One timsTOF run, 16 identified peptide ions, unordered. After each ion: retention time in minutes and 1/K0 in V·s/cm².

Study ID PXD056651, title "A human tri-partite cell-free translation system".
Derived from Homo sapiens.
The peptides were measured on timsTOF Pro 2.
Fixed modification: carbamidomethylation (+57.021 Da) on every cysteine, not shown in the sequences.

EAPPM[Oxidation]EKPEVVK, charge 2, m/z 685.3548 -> 1/K0 0.982, RT 21.1 min
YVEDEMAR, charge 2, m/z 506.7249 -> 1/K0 0.841, RT 22.3 min
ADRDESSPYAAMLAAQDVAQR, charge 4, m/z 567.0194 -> 1/K0 0.846, RT 69.0 min
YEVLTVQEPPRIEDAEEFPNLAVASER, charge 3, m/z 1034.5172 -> 1/K0 1.058, RT 91.2 min
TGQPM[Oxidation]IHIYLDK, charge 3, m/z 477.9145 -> 1/K0 0.781, RT 52.9 min
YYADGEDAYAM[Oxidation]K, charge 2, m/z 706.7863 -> 1/K0 0.967, RT 28.2 min
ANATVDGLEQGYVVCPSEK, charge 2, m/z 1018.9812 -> 1/K0 1.153, RT 61.5 min
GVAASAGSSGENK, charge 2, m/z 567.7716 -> 1/K0 0.868, RT 9.0 min
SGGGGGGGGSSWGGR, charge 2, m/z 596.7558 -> 1/K0 0.849, RT 12.8 min
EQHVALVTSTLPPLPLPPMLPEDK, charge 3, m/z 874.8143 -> 1/K0 1.015, RT 104.3 min
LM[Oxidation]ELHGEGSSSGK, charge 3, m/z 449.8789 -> 1/K0 0.804, RT 12.3 min
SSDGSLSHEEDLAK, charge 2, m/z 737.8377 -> 1/K0 1.022, RT 22.7 min
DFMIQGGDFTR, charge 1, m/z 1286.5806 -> 1/K0 1.545, RT 71.0 min
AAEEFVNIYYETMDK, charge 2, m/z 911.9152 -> 1/K0 1.102, RT 85.2 min
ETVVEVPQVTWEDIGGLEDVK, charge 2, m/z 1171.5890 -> 1/K0 1.259, RT 103.9 min
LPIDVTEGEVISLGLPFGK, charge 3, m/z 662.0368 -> 1/K0 0.946, RT 104.7 min